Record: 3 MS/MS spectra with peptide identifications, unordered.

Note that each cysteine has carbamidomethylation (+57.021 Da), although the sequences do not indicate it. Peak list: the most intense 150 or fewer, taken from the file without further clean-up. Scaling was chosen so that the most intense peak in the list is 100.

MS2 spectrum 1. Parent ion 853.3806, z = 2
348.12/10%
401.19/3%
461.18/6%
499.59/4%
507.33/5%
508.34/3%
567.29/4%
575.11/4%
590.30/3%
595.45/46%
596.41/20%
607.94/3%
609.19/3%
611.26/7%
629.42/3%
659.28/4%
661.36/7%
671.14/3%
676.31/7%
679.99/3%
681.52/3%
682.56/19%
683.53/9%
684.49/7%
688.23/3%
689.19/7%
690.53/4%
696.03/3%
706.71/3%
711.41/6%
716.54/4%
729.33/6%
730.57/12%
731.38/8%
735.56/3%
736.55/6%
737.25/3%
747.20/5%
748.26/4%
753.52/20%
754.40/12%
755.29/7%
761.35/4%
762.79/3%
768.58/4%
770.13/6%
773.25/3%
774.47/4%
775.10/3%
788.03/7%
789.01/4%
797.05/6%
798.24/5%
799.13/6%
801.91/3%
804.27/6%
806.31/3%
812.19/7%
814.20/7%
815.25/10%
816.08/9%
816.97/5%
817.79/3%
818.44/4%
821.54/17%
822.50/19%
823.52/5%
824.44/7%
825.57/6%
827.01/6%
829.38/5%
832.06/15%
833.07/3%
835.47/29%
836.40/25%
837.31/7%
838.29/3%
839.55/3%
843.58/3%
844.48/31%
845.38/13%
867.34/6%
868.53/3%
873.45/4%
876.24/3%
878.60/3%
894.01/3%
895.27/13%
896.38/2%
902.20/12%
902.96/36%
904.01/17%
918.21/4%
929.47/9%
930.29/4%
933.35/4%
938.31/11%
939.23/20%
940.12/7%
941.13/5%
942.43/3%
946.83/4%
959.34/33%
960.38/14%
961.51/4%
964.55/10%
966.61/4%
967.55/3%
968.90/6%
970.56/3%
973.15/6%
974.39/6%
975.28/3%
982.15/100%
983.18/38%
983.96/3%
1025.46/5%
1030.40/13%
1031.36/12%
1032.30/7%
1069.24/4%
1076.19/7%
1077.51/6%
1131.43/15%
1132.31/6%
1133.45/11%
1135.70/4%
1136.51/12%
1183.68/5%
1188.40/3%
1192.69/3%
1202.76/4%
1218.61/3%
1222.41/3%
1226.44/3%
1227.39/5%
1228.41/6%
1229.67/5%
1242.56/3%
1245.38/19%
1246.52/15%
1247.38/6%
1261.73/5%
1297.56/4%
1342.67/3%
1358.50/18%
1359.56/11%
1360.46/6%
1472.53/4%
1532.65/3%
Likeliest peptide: M[Oxidation]SILNTAGSGM[Oxidation]FSSDR, very strong
Modified residues: oxidation on M1 and oxidation on M11
Backbone bonds with an ion: 9 of 15
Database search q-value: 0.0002
Measured neutral mass: 1704.747 Da
Identified fragments: 348.12 [b3], 461.18 [b4], 611.26 [y5], 659.28 [b6-NH3], 676.31 [b6], 729.33 [b7-H2O], 804.27 [b8], 815.25 [y7], 844.48 [prec-H2O²⁺], 873.45 [b9-H2O], 902.20 [y8], 959.34 [y9], 960.38 [y9 13C], 1030.40 [y10], 1077.51 [b11-H2O], 1131.43 [y11], 1132.31 [y11 13C], 1228.41 [y12-NH3], 1242.56 [b12], 1245.38 [y12], 1246.52 [y12 13C], 1358.50 [y13], 1359.56 [y13 13C]

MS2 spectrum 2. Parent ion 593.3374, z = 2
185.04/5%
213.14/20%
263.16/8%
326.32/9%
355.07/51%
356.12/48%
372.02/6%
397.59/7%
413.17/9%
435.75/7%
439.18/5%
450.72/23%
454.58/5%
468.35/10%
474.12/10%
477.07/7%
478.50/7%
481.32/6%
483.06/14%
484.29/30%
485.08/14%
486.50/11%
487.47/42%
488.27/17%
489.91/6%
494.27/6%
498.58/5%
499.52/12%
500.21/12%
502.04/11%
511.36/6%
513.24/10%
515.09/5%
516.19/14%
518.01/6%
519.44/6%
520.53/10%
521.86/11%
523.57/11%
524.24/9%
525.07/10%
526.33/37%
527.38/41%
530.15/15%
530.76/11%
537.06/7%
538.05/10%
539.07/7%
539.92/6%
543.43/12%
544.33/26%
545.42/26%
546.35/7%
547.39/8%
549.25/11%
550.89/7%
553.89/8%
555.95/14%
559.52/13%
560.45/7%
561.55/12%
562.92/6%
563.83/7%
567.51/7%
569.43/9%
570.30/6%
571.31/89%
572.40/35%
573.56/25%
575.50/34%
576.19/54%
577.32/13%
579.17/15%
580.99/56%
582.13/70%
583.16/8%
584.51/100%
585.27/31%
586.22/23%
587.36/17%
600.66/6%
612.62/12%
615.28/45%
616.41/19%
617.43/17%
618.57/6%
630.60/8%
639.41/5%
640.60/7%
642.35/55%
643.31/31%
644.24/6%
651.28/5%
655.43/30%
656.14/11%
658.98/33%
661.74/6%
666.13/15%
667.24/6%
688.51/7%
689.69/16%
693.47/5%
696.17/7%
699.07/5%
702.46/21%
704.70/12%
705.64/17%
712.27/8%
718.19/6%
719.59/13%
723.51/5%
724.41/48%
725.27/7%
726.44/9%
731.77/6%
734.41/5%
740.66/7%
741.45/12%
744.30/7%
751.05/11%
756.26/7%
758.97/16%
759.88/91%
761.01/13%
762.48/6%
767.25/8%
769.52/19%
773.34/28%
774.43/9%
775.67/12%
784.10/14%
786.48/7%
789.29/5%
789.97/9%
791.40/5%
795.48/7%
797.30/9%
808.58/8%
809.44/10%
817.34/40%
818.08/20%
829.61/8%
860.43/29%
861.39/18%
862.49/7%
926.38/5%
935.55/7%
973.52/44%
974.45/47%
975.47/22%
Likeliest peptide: LVLSMAPGLER, very strong
Modified residues: none
Backbone bonds with an ion: 7 of 10
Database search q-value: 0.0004
Measured neutral mass: 1184.660 Da
Identified fragments: 213.14 [b2], 326.32 [b3], 413.17 [b4], 474.12 [y4], 487.47 [y9²⁺], 526.33 [b5-H2O], 544.33 [b5], 571.31 [y5], 572.40 [y5 13C], 584.51 [prec-H2O²⁺], 615.28 [b6], 616.41 [b6 13C], 642.35 [y6], 769.52 [b8], 773.34 [y7], 774.43 [y7 13C], 860.43 [y8], 861.39 [y8 13C], 973.52 [y9]

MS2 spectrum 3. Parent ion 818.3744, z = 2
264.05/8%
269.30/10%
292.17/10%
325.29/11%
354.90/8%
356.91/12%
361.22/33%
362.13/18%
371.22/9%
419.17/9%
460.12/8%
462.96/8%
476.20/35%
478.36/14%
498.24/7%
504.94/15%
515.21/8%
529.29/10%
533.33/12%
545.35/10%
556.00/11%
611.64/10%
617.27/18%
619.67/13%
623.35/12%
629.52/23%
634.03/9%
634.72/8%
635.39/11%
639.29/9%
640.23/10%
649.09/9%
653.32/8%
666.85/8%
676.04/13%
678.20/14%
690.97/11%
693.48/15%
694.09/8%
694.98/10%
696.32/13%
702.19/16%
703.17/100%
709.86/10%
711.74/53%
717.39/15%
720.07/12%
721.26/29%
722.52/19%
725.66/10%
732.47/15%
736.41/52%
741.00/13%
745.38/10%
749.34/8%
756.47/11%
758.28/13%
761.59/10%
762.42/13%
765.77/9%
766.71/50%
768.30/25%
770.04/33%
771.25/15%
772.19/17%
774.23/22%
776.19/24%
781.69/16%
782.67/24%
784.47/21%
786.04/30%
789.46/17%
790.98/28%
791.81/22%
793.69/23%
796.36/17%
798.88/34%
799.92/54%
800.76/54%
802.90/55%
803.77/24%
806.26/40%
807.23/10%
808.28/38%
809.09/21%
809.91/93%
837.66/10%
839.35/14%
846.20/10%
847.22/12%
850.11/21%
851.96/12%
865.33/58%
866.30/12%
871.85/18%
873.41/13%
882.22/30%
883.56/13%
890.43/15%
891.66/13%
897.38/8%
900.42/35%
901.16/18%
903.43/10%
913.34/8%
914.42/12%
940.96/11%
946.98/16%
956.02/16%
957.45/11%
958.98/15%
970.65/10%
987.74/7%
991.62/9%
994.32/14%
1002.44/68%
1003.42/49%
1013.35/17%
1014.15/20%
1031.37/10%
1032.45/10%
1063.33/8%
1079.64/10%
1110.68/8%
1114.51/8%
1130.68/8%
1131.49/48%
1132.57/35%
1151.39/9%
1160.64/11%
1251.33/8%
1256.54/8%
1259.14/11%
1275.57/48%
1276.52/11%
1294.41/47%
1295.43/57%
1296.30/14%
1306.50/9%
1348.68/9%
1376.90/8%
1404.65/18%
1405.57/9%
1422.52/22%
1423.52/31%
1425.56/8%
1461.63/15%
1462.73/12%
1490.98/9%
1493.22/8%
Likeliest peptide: NVQYEHELFDADR, very strong
Modified residues: none
Backbone bonds with an ion: 10 of 12
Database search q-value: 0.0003
Measured neutral mass: 1634.734 Da
Identified fragments: 361.22 [y3], 476.20 [y4], 498.24 [b8-H2O²⁺], 617.27 [b5-NH3], 623.35 [y5], 711.74 [y11²⁺], 736.41 [y6], 865.33 [y7], 866.30 [y7 13C], 900.42 [b7], 1002.44 [y8], 1003.42 [y8 13C], 1114.51 [y9-NH3], 1131.49 [y9], 1132.57 [y9 13C], 1275.57 [b10], 1294.41 [y10], 1404.65 [y11-H2O], 1422.52 [y11], 1461.63 [b12], 1462.73 [b12 13C]

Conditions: The sample under study is from Ceratopteris richardii. Proteolysis: trypsin. The peptides were measured on Orbitrap Fusion. Expect fragment mass errors of up to 0.5 m/z.